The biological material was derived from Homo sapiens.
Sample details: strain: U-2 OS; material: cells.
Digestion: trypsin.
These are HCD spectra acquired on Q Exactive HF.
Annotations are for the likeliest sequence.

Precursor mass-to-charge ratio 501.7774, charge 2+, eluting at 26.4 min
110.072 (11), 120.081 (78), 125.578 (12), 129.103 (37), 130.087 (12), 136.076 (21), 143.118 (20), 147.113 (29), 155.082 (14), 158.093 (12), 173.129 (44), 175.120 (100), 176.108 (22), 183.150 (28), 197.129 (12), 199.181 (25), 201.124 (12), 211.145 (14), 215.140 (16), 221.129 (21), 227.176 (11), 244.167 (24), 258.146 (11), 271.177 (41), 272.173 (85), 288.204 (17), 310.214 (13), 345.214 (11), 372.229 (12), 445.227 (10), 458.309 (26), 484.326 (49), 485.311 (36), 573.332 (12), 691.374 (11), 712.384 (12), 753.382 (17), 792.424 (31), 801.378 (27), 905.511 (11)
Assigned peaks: immonium H at 110.072; immonium F at 120.081; y1-H2O at 129.103; y1-NH3 at 130.087; y1 at 147.113; a2 at 199.181; b2 at 227.176; y2 at 244.167; b3-CH4SO at 310.214; y7²⁺ at 445.227
Peptide: ILM(+15.99)HTFPK, confident
Modified residues: oxidation on M3
Calculated monoisotopic mass: 1001.5368 Da
Bond coverage: 4 of 7
Protein match: Nucleolar complex protein 3 homolog (NOC3L, Q8WTT2)
Organism: Homo sapiens